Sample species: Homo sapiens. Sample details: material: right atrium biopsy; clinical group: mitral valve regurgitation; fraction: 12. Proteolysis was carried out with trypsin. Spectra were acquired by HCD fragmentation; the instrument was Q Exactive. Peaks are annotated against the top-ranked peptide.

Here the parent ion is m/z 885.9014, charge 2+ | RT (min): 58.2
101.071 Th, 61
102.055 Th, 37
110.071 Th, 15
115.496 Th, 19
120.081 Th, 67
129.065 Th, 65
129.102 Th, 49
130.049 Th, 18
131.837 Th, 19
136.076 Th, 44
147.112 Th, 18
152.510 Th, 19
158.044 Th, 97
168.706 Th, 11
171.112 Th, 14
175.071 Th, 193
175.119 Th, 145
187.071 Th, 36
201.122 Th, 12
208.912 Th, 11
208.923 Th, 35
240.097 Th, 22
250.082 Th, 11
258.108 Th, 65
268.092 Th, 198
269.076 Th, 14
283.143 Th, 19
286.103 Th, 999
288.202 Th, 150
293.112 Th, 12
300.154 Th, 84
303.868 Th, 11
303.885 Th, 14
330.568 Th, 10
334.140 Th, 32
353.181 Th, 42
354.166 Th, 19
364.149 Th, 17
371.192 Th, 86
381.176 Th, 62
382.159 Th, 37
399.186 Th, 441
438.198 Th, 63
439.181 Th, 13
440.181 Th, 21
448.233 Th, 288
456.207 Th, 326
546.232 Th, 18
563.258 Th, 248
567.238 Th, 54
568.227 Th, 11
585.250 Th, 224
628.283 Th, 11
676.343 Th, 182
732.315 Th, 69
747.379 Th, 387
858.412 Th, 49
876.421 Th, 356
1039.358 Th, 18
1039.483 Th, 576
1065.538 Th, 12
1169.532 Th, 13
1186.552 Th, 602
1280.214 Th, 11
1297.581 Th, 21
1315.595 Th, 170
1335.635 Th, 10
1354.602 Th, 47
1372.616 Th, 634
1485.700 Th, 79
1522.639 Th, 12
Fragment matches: 175.119 is y(1); 288.202 is y(2); 448.233 is y(3); 563.258 is y(4); 676.343 is y(5); 747.379 is y(6); 876.421 is y(7); 1039.483 is y(8); 1186.552 is y(9); 1315.595 is y(10); 1372.616 is y(11); 1485.700 is y(12); 158.044 is b(1); 286.103 is b(2); 399.186 is b(3); 456.207 is b(4); 585.250 is b(5); 732.315 is b(6); 546.232 is y(4)-NH3; 858.412 is y(7)-H2O; 1169.532 is y(9)-NH3; 1297.581 is y(10)-H2O; 1354.602 is y(11)-H2O; 268.092 is b(2)-H2O; 269.076 is b(2)-NH3; 381.176 is b(3)-H2O; 382.159 is b(3)-NH3; 438.198 is b(4)-H2O; 439.181 is b(4)-NH3; 567.238 is b(5)-H2O; 568.227 is b(5)-NH3; 130.049 is a(1); 258.108 is a(2); 371.192 is a(3); 171.112 is int LG; 187.071 is int GE; 293.112 is int YE; 300.154 is int LGE; 334.140 is int GEF; 364.149 is int YEA; 440.181 is int EFY; 101.071 is imm. Q; 102.055 is imm. E; 120.081 is imm. F; 136.076 is imm. Y
Possible identities:
1. [Formyl]-EQLGEFYEALDC[Carbamidomethyl]LR 85%
Chemical formula: C77H115N19O27S
Precursor error: -2.7 ppm
Matched intensity: 91%
Bonds covered: 13 of 13
Organism: Homo sapiens
Precursor neutral mass: 1769.788 Da
Residues the ladder does not order: none